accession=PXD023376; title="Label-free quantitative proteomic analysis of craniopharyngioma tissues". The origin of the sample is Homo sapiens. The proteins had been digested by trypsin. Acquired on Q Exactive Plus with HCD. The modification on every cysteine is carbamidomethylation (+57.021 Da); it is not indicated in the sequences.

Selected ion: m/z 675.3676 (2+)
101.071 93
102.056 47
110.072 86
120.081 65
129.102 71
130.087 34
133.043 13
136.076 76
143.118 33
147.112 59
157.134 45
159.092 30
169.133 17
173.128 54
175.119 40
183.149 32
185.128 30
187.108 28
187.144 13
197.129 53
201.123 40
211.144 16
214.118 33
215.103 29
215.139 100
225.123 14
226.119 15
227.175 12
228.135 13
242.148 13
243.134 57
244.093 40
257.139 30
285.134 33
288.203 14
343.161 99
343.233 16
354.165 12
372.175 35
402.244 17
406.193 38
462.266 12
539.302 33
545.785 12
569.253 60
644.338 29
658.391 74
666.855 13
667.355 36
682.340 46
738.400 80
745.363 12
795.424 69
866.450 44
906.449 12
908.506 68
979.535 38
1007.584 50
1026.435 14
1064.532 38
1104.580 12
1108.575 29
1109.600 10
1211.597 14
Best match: VDQVIILYSGDK - near certain, 99%
Modifications: none
Molecular formula: C61H100N14O20
Precursor error: -2.4 ppm
Bonds covered: 8 of 11
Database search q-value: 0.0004
From protein: Coxsackievirus and adenovirus receptor (CXADR, P78310)
Protein's organism: Homo sapiens
Interpreted peaks: 147.112 y1 | 406.193 y4 | 569.253 y5 | 682.340 y6 | 795.424 y7 | 908.506 y8 | 1007.584 y9 | 215.103 b2 | 343.161 b3 | 129.102 y1-H2O | 130.087 y1-NH3 | 187.108 a2 | 666.855 prec-NH3(2+) | 101.071 imm. Q | 136.076 imm. Y